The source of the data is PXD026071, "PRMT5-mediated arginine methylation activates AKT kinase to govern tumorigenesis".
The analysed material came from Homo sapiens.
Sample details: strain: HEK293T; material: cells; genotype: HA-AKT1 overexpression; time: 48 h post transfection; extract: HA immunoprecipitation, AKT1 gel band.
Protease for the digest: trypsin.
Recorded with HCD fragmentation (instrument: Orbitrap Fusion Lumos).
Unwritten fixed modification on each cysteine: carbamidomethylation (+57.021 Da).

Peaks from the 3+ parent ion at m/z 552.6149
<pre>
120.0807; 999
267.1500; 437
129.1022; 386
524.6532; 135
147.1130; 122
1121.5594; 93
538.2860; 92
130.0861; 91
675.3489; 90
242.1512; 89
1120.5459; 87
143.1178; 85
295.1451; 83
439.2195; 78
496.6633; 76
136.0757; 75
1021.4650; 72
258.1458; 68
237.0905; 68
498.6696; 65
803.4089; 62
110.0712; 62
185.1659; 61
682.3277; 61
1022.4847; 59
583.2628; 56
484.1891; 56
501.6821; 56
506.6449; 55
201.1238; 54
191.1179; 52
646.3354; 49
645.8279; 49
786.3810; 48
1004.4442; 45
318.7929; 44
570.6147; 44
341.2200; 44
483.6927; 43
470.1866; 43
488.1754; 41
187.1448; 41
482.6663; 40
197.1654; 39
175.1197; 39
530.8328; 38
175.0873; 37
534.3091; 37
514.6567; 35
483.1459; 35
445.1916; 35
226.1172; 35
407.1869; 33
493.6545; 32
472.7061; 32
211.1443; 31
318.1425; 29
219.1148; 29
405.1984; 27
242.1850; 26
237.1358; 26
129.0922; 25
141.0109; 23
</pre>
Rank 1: FFAGIVW(+31.99)QHVYEK [90%]
Theoretical neutral mass: 1654.8144 Da | Precursor error: +5.1 ppm | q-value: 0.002 | Source protein: RAC-alpha serine/threonine-protein kinase (AKT1, P31749) | Location: 407-419 | Protein's organism: Homo sapiens | Observed mass: 1654.823 Da | Residues the ladder does not order: G4-I5, Y11-E12
Annotation:
- y1, 147.1130
- y3, 439.2195
- y4, 538.2860
- y5, 675.3489
- y6, 803.4089
- y7, 1021.4650
- y8, 1120.5459
- y10^2+, 645.8279
- b2, 295.1451
- y1-H2O, 129.1022
- y1-NH3, 130.0861
- y2-H2O, 258.1458
- y6-NH3, 786.3810
- y7-NH3, 1004.4442
- b4-H2O, 405.1984
- b11-NH3^2+, 682.3277
- a2, 267.1500
- int FA-CO, 191.1179
- int FA, 219.1148
- int HV, 237.1358
- int AGI, 242.1512
- int VW(+31.99), 318.1425
- int AGIV, 341.2200
- int VW(+31.99)QH, 583.2628
- imm. H, 110.0712
- imm. F, 120.0807
- imm. Y, 136.0757
- y10^2+ iso1, 646.3354